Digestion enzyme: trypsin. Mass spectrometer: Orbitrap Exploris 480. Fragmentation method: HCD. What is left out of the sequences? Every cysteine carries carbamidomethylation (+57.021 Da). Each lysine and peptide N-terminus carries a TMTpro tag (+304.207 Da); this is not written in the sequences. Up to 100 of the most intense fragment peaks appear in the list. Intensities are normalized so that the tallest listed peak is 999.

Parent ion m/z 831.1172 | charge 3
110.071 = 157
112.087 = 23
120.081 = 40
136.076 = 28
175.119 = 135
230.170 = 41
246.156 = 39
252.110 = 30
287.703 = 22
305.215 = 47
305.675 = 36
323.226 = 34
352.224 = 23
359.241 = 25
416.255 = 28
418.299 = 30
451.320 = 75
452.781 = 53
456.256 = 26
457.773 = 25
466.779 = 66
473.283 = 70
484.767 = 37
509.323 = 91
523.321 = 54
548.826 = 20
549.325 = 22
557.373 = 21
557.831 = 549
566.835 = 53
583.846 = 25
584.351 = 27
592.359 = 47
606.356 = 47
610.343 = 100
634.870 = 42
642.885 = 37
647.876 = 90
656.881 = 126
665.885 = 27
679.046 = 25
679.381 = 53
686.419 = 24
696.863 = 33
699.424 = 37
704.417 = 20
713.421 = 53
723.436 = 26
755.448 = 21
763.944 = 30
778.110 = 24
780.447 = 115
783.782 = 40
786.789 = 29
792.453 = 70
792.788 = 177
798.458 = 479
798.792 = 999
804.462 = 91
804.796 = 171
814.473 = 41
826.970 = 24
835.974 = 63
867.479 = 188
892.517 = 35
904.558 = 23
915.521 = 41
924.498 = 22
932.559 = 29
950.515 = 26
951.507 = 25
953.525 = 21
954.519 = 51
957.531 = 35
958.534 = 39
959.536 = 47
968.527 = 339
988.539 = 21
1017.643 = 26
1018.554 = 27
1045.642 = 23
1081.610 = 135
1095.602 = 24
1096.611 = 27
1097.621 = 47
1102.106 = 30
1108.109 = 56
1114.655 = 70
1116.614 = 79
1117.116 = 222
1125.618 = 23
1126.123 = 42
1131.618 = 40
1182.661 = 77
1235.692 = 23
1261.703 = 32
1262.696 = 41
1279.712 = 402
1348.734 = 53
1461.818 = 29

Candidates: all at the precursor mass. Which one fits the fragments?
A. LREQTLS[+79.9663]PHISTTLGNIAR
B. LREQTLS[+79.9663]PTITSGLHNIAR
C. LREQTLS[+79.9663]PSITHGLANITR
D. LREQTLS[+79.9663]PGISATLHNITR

B

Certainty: firm, 99%
Ion assignments:
* 110.071 = immonium H
* 112.087 = immonium R-NH3
* 175.119 = y1
* 246.156 = y2
* 252.110 = internal HN
* 287.703 = b2++
* 305.215 = cleaved tag
* 305.675 = y5++
* 352.224 = b3++
* 359.241 = y3
* 416.255 = b4++
* 418.299 = b1
* 456.256 = y4-NH3
* 457.773 = b5-H2O++
* 466.779 = b5++
* 473.283 = y4
* 484.767 = y9++
* 523.321 = b6++
* 557.373 = b2-NH3
* 557.831 = b7-H3PO4++
* 606.356 = b8-H3PO4++
* 610.343 = y5
* 656.881 = b9-H3PO4++
* 686.419 = b3-NH3
* 696.863 = b9-H2O++
* 713.421 = b10-H3PO4++
* 763.944 = b11-H3PO4++
* 780.447 = y7
* 798.458 = p-H3PO4+++
* 798.792 = p-H3PO4+++ 13C
* 814.473 = b4-NH3
* 835.974 = b13-H3PO4++
* 867.479 = y8
* 892.517 = b14-H3PO4++
* 915.521 = b5-NH3
* 950.515 = y9-H2O
* 951.507 = y9-NH3
* 968.527 = y9
* 988.539 = y18-H3PO4++
* 1017.643 = a6
* 1045.642 = b6
* 1081.610 = y10
* 1114.655 = b7-H3PO4
* 1182.661 = y11
* 1261.703 = y12-H2O
* 1262.696 = y12-NH3
* 1279.712 = y12
* 1348.734 = y13-H3PO4
* 1461.818 = y14-H3PO4